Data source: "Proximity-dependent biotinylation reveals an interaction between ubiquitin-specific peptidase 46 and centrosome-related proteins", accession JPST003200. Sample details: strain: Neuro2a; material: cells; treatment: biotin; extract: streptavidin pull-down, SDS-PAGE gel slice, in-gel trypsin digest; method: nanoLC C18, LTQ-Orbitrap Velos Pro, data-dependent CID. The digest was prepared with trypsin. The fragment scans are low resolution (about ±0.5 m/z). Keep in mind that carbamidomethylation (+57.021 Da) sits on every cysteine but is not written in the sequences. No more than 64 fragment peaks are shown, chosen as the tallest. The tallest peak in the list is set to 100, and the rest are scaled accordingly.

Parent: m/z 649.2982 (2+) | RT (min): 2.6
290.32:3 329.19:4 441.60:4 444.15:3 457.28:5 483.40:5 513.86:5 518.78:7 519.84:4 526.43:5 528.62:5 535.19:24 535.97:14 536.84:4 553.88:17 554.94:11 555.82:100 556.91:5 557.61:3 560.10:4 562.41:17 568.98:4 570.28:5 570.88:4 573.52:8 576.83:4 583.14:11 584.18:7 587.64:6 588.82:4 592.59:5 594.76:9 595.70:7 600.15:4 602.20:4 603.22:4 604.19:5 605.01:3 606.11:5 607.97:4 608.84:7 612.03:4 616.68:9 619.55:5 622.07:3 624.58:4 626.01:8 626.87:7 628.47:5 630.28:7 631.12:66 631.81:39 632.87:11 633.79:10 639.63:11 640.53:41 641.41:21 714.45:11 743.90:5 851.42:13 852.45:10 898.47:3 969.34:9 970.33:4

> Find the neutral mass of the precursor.
1296.582 Da, obtained as 2 × (m/z − 1.00728).

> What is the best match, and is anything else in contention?
- SSSGQHQEQPGR (0.99)

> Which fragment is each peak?
m/z 329.19: y3+
m/z 457.28: y4+
m/z 562.41: y10++ or b11++
m/z 640.53: precursor-H2O++
m/z 714.45: y6+
m/z 851.42: y7+
m/z 969.34: b9+
m/z 970.33: b9+ 13C

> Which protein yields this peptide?
Proline-rich coiled-coil 2B (Prrc2b, F8WHT3), residues 941 to 952.

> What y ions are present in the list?
y3, y4, y6 and y7.

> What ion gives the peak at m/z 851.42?
Identity of m/z 851.42: y7+ - the last 7 residues (HQEQPGR), charge 1+.